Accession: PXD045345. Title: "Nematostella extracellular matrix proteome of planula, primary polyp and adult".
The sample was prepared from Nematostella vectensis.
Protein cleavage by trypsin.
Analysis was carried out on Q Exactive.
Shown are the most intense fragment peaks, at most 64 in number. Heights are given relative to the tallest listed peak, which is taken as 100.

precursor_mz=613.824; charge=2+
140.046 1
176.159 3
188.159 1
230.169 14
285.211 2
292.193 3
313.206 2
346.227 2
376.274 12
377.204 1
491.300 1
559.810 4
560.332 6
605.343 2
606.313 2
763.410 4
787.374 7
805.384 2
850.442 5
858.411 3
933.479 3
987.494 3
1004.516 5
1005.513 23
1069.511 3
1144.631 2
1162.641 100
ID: (tmt)-M(ox)SGTNDK(tmt) (confidence 90%)
Theoretical neutral mass: 1225.6378 Da | Matched intensity: 21% | Bond coverage: 5 of 6 | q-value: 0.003 | Protein: Multifunctional fusion protein (NEMVEDRAFT_v1g186547, A7S7A5)
Assignments:
230.169 → intact tag
376.274 → y_1
377.204 → b_1
491.300 → y_2
605.343 → y_3
763.410 → y_5
787.374 → b_6-CH4SO
850.442 → y_6